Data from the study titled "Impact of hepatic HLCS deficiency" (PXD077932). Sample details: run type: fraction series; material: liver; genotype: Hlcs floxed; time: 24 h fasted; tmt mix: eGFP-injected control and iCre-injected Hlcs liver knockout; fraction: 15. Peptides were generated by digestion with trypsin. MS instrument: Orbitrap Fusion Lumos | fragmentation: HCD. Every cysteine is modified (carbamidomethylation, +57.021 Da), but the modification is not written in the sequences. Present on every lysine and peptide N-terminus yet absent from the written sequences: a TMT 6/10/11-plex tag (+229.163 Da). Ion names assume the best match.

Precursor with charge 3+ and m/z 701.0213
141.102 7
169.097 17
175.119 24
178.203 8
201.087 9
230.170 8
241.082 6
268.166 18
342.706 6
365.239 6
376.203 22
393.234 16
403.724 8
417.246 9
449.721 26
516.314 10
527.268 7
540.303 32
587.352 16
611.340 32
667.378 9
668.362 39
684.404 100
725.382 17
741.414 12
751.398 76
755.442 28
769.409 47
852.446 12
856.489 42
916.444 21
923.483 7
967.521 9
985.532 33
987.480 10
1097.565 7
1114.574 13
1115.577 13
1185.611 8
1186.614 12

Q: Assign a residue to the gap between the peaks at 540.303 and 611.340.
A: Observed 71.037, residue mass 71.037, matched to alanine (A).

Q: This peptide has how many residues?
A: Residue count: 17.

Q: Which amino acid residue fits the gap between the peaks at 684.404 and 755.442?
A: The gap is 71.038, which matches alanine (A), residue mass 71.037.

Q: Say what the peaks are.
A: AP-CO internal at 141.102; AP internal at 169.097; y1 at 175.119; AE internal at 201.087; tag ion at 230.170; PAV internal at 268.166; y6 2+ at 342.706; a1 at 365.239; b1 at 393.234; y3 at 417.246; y4 at 516.314; b2 at 540.303; y5 at 587.352; b3 at 611.340; y6-NH3 at 667.378; b4 at 668.362; y6 at 684.404; a5 at 741.414; b5-H2O at 751.398; y7 at 755.442; b5 at 769.409; b6-CH4SO at 852.446; y8 at 856.489; b6 at 916.444; b7-CH4SO at 923.483; y9-H2O at 967.521; y9 at 985.532; b7 at 987.480; y10 at 1114.574; y10 isotope at 1115.577; y11 at 1185.611

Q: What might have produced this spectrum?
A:
1. YFAGTM[+15.9949]AEETAPAVLER (confidence 0.99)

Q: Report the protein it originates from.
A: Regucalcin (Rgn, Q64374), residues 113 to 129.

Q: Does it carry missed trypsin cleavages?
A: Zero.

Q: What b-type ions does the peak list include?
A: b1, b2, b3, b4, b5, b6 and b7.

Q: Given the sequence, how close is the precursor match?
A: Calculated m/z: 701.0206; error: +1.0 ppm.